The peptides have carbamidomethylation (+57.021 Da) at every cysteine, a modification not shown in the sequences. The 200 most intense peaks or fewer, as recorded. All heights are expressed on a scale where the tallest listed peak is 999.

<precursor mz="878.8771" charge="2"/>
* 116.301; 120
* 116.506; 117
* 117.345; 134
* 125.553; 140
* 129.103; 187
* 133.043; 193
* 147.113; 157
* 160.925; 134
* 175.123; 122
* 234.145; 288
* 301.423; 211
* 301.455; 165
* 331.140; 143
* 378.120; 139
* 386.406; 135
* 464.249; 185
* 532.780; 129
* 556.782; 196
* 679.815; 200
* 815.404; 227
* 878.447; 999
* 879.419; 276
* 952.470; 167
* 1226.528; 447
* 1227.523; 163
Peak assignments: 147.11: y1 +K, 234.15: y2 +S, 464.25: y4 +MV, 952.47: y9, 1226.53: y12 +GGC, 331.14: b3 +LGC, 129.10: y1-H2O, 133.04: imm C(cam), 1227.52: y12 M+1
Plausible peptides:
1. LGCAEGGCGACTVMVSK, probability 90%
Mods: only the fixed ones
Elemental formula: C68H117N21O25S4
Calculated monoisotopic mass: 1755.7412 Da
Error: -0.9 ppm
Bonds covered: 6 of 16
Order taken from the database: L1-C3, A4-E5, G6-C8, G9-V13, M14-V15

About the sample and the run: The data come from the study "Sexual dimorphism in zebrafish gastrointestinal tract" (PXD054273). The sample was obtained from Danio rerio. Recorded for this sample: material: gastrointestinal tract. Peptides were produced with trypsin as the protease. The mass spectrometer used was Q Exactive HF, with HCD as the fragmentation method.